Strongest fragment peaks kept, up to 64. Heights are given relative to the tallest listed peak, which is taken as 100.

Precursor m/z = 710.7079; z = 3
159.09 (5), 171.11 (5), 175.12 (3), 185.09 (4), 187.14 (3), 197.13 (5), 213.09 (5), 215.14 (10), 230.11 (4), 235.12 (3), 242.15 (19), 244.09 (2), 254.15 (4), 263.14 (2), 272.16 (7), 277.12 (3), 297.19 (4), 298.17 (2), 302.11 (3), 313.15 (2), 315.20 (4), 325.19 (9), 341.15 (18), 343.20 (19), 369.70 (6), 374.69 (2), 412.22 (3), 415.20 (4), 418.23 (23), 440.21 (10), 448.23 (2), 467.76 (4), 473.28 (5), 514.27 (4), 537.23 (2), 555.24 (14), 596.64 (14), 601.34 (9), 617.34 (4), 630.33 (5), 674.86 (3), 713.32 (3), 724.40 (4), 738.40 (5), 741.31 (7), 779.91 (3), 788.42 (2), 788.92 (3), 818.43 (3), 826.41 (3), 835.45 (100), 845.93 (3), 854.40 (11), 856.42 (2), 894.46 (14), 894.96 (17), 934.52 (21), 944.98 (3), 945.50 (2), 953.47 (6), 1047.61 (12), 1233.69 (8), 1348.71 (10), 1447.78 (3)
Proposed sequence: AGLTPDQVDWLVPHQANLR
Conf.: high, 99%
Modifications: none; Chemical formula: C95H148N28O28; Calculated monoisotopic mass: 2129.1018 Da; Cleavages seen: 14 of 18; Taxon: Paracoccus denitrificans; Order not fixed by the main ion series: A1-L3, A16-L18
Labelled peaks:
159.09	immonium W
171.11	internal GL
175.12	y1
185.09	internal PD-CO
187.14	internal LT-CO
197.13	internal VP
213.09	internal PD
215.14	internal LT
235.12	internal PH
242.15	b3
244.09	internal DQ
254.15	internal GLT-H2O
272.16	internal GLT
302.11	internal DW
315.20	a4
325.19	b4-H2O
341.15	internal PDQ
343.20	b4
369.70	y6 2+
415.20	internal DWL
418.23	y7 2+
440.21	internal PDQV
467.76	y8 2+
473.28	y4
514.27	internal VDWL
555.24	internal PDQVD
601.34	y5
617.34	y10 2+
630.33	y16 3+
674.86	y11 2+
724.40	y12 2+
738.40	y6
779.91	y13-NH3 2+
788.42	y13 2+
788.92	y13 2+ iso1
818.43	y7-NH3
835.45	y7
845.93	y14 2+
856.42	b16-NH3 2+
894.46	y15 2+
894.96	y15 2+ iso1
934.52	y8
944.98	y16 2+
1047.61	y9
1233.69	y10
1348.71	y11
1447.78	y12

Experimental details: The biological material was derived from Paracoccus denitrificans SD1. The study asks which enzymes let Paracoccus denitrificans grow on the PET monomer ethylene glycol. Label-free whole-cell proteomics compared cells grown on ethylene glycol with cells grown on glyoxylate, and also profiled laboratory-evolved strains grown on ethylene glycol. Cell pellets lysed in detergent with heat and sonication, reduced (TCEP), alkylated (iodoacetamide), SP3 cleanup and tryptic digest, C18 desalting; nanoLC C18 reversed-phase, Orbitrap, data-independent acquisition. Digestion was done with trypsin. The measurements used Orbitrap Exploris 480 as the mass spectrometer and HCD for fragmentation.